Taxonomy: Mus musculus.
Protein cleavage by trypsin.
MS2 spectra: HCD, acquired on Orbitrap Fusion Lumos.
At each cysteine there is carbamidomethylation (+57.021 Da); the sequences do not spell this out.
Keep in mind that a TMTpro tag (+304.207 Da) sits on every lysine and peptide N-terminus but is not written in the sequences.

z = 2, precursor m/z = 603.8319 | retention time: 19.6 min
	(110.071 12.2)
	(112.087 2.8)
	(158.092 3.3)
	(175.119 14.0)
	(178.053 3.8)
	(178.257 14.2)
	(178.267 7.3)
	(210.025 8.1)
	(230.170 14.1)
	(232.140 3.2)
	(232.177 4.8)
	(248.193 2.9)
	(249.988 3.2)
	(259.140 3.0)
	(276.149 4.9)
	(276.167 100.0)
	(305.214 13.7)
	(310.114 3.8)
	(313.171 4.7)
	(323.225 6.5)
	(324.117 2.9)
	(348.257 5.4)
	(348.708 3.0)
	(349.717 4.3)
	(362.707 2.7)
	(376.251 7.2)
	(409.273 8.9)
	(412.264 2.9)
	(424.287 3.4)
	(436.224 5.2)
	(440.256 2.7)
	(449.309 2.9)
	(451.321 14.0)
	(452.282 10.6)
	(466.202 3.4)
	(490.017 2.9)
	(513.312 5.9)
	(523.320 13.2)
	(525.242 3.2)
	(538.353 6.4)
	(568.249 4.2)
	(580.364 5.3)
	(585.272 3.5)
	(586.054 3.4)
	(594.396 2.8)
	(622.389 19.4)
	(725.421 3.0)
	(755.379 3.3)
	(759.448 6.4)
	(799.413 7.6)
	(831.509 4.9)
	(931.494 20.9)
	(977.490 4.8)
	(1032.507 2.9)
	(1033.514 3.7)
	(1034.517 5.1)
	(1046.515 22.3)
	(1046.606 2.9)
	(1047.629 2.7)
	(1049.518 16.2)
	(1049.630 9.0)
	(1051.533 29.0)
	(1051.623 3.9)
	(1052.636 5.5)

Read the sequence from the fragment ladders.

For the precursor at m/z 603.8319 in charge state 2+, the neutral mass is 1205.649 Da.

y ladder, starting at 19.018 for water plus a proton, read from the C-terminus:
y1 175.119: +156.101 = R
y2 276.167: +101.048 = T
y? 585.272: +309.105 = an unresolved gap
y? 755.379: +170.107 = a gap that may be A + V, or G + L/I (this step gives no order)
The last y ion falls 451.28 short of MH+, which corresponds to F with the terminal +304.21

b ions read from the N-terminal end; the starting point is a proton (1.007):
b1 452.282: +451.275 = F with the terminal +304.21
b2 523.320: +71.038 = A
b3 622.389: +99.069 = V
b4 759.448: +137.059 = H
b6 931.494: +172.046 = a gap that may be D + G (this step gives no order)
Step from the last b ion to MH+ less water: 257.15 = a gap that may be R + T (this step gives no order)

Putting the steps together: FAVH(172.046 Da)TR. This is not a full sequence.

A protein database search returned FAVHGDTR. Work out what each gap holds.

172.046 = GD (calculated 172.048)
The whole peptide comes to 1205.648 Da, against 1205.649 measured.

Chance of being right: 0.99
Assignments: 175.12 = y1; 276.17 = y2; 585.27 = y5; 755.38 = y7; 452.28 = b1; 523.32 = b2; 622.39 = b3; 759.45 = b4; 931.49 = b6; 158.09 = y1-NH3; 259.14 = y2-NH3; 568.25 = y5-NH3; 424.29 = a1; 594.40 = a3; 310.11 = int. HGD; 110.07 = H immonium; 112.09 = R-NH3 immonium; 305.21 = cleaved tag